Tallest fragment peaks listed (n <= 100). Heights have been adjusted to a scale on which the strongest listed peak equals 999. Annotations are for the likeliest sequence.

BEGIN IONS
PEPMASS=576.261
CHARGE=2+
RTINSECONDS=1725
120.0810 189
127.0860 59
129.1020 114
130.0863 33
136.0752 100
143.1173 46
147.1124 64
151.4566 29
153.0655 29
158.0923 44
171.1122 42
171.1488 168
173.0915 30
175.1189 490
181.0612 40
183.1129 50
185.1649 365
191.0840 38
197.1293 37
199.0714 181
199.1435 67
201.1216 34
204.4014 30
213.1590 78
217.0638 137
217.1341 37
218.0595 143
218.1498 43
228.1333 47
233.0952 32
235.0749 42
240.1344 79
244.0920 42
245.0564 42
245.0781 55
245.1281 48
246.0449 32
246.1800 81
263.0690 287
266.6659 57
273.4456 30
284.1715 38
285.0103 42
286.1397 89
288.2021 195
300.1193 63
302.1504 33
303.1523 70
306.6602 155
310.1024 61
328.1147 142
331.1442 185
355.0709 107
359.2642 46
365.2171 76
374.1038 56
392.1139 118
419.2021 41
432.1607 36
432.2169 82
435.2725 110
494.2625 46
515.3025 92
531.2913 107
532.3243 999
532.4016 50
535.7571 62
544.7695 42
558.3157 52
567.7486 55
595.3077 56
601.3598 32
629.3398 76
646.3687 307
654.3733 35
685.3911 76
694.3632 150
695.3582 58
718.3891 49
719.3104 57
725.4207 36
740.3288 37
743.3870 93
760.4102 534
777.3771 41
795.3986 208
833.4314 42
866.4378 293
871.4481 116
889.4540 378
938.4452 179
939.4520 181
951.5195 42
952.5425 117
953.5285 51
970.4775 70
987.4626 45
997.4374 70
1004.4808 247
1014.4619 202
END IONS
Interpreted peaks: 175.1189 y1 +R; 288.2021 y2 +L; 435.2725 y3 +F; 532.3243 y4 +P; 266.6659 y4++; 646.3687 y5 +N; 760.4102 y6 +N; 889.4540 y7 +E; 1004.4808 y8 +D; 263.0690 b2 +M[+15.9949]D; 392.1139 b3 +E; 158.0923 y1-NH3; 515.3025 y4-NH3; 629.3398 y5-NH3; 743.3870 y6-NH3; 871.4481 y7-H2O; 987.4626 y8-NH3; 199.0714 b2-CH4SO; 245.0564 b2-H2O; 328.1147 b3-CH4SO; 374.1038 b3-H2O; 235.0749 a2; 567.7486 parent-NH3++; 217.1341 int PF-CO; 244.0920 int EN; 245.0781 int DE; 245.1281 int PF; 120.0810 imm(F)
Suggested sequence: M[+15.9949]DENNPFLR (prob. 0.99)
PTMs: oxidation on M1
Formula: C48H74N14O17S
Calculated mass: 1150.5077 Da
Share of listed intensity explained: 47%
Backbone bonds with an ion: 8 of 8
Observed mass: 1150.507 Da
Residues the ladder does not order: none

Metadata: The protease here was trypsin. Data were collected with HCD fragmentation on Q Exactive HF.